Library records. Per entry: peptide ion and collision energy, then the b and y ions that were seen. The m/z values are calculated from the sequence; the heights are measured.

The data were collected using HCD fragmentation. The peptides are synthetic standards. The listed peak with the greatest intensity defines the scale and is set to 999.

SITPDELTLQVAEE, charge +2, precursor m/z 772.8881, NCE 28
148.060 999 y1
201.123 696 b2
277.103 660 y2
302.171 624 b3
348.140 606 y3
447.209 392 y4
575.267 285 y5
643.293 178 b6
688.351 143 y6
756.377 232 b7
789.399 89 y7
857.425 178 b8
902.483 71 y8
970.509 214 b9
1098.568 535 b10
1197.636 303 b11
1243.605 196 y11
1268.673 125 b12
1397.716 71 b13

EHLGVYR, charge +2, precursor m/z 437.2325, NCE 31
175.119 130 y1
267.109 639 b2
338.182 140 y2
372.711 170 y6++
437.251 120 y3
494.272 789 y4
607.356 999 y5

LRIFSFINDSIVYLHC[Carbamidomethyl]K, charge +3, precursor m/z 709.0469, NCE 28
147.113 240 y1
307.143 180 y2
360.679 120 y5++
410.213 190 y6++
444.202 360 y3
466.755 120 y7++
510.271 130 y8++
553.803 210 b9++
557.286 300 y4
597.319 190 b10++
617.377 110 b5
720.350 719 y5
764.445 719 b6
819.418 999 y6
877.529 480 b7
932.502 300 y7
1019.534 280 y8
1106.599 180 b9
1193.631 400 b10
1248.604 200 y10
1306.715 150 b11

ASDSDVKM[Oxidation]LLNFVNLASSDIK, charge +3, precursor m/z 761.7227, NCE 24
147.113 50 y1
159.076 50 b2
260.197 90 y2
274.103 30 b3
361.135 30 b4
375.224 30 y3
424.230 30 y8++
425.684 30 b8++
462.256 60 y4
473.764 40 y9++
476.162 70 b5
482.226 110 b9++
538.768 110 b10++
547.298 40 y10++
549.288 240 y5
575.231 120 b6
595.790 420 b11++
604.320 40 y11++
620.325 539 y6
669.324 599 b12++
703.326 30 b7
718.858 160 b13++
733.409 250 y7
775.880 110 b14++
832.422 220 b15++
847.452 999 y8
850.361 50 b8
854.969 50 y15++
867.940 30 b16++
904.503 30 y16++
946.520 350 y9
962.016 30 y17++
963.445 160 b9
1005.532 40 y18++
1063.046 50 y19++
1076.529 160 b10
1093.589 120 y10
1190.572 130 b11
1207.632 220 y11
1337.641 60 b12
1436.709 20 b13

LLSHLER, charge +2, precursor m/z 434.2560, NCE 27
175.119 919 y1
227.175 410 b2
277.656 180 y4++
304.162 100 y2
314.207 30 b3
321.172 589 y5++
377.714 440 y6++
417.246 270 y3
451.266 20 b4
554.305 380 y4
564.350 10 b5
641.337 999 y5
754.421 999 y6

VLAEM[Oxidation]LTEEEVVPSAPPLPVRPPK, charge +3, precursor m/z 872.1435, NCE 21
213.160 420 b2
284.197 140 b3
341.218 50 y3
347.224 60 y6++
413.239 80 b4
500.819 989 y9++
536.337 60 y10++
560.275 120 b5
579.853 20 y11++
628.380 999 y12++
673.359 140 b6
677.914 160 y13++
693.441 150 y6
727.448 40 y14++
774.407 50 b7
791.969 70 y15++
856.491 160 y16++
921.012 190 y17++
971.536 410 y18++
1000.630 420 y9
1028.078 250 y19++
1032.492 50 b9
1101.596 250 y20++
1161.534 140 b10
1166.117 220 y21++
1201.635 669 y22++
1255.752 260 y12
1258.177 10 y23++
1260.603 200 b11
1359.671 310 b12
1614.793 50 b15

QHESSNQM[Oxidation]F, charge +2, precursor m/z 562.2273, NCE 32
166.086 807 y1
266.125 384 b2
313.122 999 y2
342.141 551 b6++
395.167 256 b3
406.170 512 b7++
482.199 141 b4
569.231 256 b5
683.274 819 b6
811.333 948 b7
958.368 115 b8

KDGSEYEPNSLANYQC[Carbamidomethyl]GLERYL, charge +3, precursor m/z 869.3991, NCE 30
132.102 90 y1
244.129 80 b2
295.165 80 y2
451.266 350 y3
517.225 90 b5
554.233 220 b10++
580.309 390 y4
610.775 100 b11++
646.294 90 b12++
680.289 160 b6
693.393 150 y5
750.414 699 y6
784.847 210 b14++
809.331 989 b7
899.433 150 y15++
910.445 999 y7
1020.427 190 b9
1038.504 629 y8
1078.465 80 b19++
1107.459 390 b10
1156.516 350 b20++
1201.567 190 y9
1220.543 110 b11
1238.048 230 b21++
1315.610 260 y10
1386.647 190 y11

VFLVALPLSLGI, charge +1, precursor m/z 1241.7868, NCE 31
189.123 50 y2
247.144 210 b2
302.207 20 y3
360.228 559 b3
389.239 120 y4
459.297 150 b4
530.334 609 b5
599.376 999 y6
643.418 240 b6
712.460 220 y7
740.471 70 b7
940.587 30 b9

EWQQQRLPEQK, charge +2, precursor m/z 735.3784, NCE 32
147.113 270 y1
275.171 470 y2
316.129 190 b2
404.214 60 y3
428.707 20 b6++
444.188 120 b3
485.249 40 b7++
501.267 999 y4
513.788 60 y8++
572.246 40 b4
577.817 380 y9++
598.296 40 b9++
614.351 200 y5
670.857 390 y10++
700.305 40 b5
770.452 330 y6
856.406 470 b6
898.510 410 y7
969.490 739 b7
1026.569 619 y8
1066.543 70 b8
1154.628 410 y9
1195.585 749 b9
1323.644 230 b10